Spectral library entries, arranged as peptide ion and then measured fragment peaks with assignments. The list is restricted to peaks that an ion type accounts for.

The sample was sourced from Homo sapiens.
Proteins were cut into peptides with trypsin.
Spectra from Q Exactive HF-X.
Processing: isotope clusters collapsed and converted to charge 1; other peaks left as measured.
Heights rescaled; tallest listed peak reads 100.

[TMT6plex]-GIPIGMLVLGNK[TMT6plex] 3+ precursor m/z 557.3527
(104.053, 32) immonium M;
(143.118, 2) IG-CO internal;
(171.113, 3) IG internal;
(185.165, 10) LV-CO internal;
(213.160, 7) LV internal;
(230.170, 50) tag ion;
(268.165, 5) PIG internal;
(287.192, 4) b1+;
(372.280, 7) a2+;
(376.275, 32) y1+;
(400.276, 33) b2+;
(473.292, 3) y2-NH3+;
(490.319, 21) y2+;
(530.314, 5) y3-NH3+;
(547.341, 89) y3+;
(610.413, 11) b4+;
(660.424, 47) y4+;
(667.435, 100) b5+;
(759.493, 8) y5+;
(770.479, 17) a6+;
(798.474, 99) b6+;
(911.560, 31) b7+;
(1010.627, 2) b8+
ID confidence: 0.99